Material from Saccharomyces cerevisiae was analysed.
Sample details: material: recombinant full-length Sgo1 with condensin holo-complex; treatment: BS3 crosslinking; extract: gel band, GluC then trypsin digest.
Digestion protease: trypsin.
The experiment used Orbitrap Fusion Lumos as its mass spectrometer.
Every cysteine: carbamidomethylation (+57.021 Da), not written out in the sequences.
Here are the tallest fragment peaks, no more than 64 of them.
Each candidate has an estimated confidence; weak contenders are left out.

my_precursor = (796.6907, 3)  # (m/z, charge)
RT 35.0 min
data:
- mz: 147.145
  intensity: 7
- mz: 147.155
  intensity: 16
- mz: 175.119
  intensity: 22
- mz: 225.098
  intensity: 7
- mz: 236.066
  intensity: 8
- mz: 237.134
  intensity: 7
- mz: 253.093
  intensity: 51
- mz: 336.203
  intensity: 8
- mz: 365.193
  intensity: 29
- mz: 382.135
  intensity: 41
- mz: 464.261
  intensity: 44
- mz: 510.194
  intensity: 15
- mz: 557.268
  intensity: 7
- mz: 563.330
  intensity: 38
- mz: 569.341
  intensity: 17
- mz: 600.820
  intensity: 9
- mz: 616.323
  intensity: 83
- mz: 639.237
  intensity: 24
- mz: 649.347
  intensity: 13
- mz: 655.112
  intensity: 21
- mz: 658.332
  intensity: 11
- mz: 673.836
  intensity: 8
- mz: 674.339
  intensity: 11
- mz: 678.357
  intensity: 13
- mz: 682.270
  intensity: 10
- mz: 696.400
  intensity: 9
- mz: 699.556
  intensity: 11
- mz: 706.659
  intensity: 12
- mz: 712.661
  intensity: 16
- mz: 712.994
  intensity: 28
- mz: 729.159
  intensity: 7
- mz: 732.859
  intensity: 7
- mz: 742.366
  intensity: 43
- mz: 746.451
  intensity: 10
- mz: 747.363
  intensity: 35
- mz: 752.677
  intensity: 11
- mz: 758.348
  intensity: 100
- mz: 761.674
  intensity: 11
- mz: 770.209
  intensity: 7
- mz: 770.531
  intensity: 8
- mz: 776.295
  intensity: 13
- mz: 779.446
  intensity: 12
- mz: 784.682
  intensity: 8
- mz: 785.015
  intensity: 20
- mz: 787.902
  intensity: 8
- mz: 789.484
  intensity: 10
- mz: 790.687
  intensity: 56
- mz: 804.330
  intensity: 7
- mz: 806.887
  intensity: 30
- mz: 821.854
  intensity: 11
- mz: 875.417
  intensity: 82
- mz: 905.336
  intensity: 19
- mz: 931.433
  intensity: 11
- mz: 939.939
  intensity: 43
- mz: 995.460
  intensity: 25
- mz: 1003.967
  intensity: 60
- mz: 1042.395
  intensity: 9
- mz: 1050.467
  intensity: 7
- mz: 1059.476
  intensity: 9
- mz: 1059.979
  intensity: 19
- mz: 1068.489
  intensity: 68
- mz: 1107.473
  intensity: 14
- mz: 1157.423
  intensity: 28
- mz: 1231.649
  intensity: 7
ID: DHEQEHEHDSLQRPTTGSER, 0.99
Matched intensity: 69%
Source protein: Flippase kinase 1 (FPK1, P53739)
Protein positions: 13-32
Species: Saccharomyces cerevisiae
Residues the ladder does not order: S10-R13, P14-E19
Interpreted peaks: {"y1": 175.119, "y7": 747.363, "y11": 1231.649, "y11++": 616.323, "y12++": 673.836, "y13++": 742.366, "y14++": 806.887, "y15++": 875.417, "y16++": 939.939, "y17++": 1003.967, "y18++": 1068.489, "y18+++": 712.661, "y19+++": 758.348, "b2": 253.093, "b3": 382.135, "b4": 510.194, "b5": 639.237, "b6": 776.295, "b7": 905.336, "b8": 1042.395, "b9": 1157.423, "b19++": 1107.473, "y16-NH3++": 931.433, "y17-NH3++": 995.460, "y18-H2O++": 1059.476, "y18-NH3++": 1059.979, "a2": 225.098, "precursor-H2O+++": 790.687, "y12++ isotope": 674.339, "y18+++ isotope": 712.994}